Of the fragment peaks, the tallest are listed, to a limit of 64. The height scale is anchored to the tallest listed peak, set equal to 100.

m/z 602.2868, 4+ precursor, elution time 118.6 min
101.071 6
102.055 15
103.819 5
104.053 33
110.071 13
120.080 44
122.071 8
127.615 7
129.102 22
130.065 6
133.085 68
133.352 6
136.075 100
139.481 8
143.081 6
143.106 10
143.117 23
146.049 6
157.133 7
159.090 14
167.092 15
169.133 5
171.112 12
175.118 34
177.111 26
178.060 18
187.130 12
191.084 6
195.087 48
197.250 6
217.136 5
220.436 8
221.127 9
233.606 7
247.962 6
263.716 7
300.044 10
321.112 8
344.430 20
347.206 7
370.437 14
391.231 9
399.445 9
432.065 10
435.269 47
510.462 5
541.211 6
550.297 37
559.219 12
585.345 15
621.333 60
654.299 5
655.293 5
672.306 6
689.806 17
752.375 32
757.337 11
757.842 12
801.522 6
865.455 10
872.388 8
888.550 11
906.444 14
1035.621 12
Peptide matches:
1. GHNYSLEALLAGNYLMADLFR with a calcium ion in place of two protons (+37.947 Da); the site is not settled, highly likely
Protein match: Phosphatidylserine decarboxylase proenzyme (psd, P0A8K3)
Precursor neutral mass: 2405.118 Da
Peak labels:
104.053,imm M
110.071,imm H
120.080,imm F
136.075,imm Y
167.092,a2
175.118,y1
195.087,b2
435.269,y3
541.211,b5-H2O
550.297,y4
559.219,b5
621.333,y5
654.299,b6-H2O
672.306,b6
689.806,b13++
752.375,y6
865.455,y7

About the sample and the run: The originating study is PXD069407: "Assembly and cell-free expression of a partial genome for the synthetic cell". The sample: material: cell-free expression reaction (PURE system); time: 16 h at 37 °C; extract: tryptic digest. Peptides were produced with trypsin as the protease. The instrument in this experiment was Q Exactive.